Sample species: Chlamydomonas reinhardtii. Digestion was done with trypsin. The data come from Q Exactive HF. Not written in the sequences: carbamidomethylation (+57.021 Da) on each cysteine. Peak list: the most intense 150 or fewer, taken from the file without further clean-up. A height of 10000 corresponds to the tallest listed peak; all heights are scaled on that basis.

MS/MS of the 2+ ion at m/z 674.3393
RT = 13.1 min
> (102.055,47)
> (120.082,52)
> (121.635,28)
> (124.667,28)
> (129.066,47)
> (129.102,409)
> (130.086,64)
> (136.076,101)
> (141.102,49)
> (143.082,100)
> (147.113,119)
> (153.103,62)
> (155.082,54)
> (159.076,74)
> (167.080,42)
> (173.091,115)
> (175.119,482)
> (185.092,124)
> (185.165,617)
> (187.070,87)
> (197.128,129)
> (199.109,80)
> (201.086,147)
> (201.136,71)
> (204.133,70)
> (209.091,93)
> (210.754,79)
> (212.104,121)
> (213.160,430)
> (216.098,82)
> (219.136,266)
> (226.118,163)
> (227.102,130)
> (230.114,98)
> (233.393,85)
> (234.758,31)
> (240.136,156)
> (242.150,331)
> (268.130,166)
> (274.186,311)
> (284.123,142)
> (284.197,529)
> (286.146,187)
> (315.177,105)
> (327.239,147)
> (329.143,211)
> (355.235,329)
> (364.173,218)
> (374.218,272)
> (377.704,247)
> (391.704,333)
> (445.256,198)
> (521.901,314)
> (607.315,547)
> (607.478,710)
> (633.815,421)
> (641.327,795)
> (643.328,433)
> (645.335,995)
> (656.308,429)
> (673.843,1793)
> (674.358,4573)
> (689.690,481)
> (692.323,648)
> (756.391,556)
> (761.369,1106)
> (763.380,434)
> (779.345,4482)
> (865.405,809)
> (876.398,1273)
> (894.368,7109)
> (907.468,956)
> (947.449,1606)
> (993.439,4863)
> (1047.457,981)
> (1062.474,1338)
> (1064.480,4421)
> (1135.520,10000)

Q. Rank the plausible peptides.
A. LVAAVDSSCAAQR
Assignment confidence: secure
Next best: none found

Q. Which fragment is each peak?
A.
  175.119 y1
  374.218 y3
  445.256 y4
  692.323 y6
  779.345 y7
  894.368 y8
  993.439 y9
  1064.480 y10
  1135.520 y11
  213.160 b2
  284.197 b3
  355.235 b4
  286.146 y2-NH3
  1047.457 y10-NH3
  185.165 a2
  327.239 a4
  143.082 internal-AA
  242.150 internal-VAA

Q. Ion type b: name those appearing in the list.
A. b2, b3 and b4.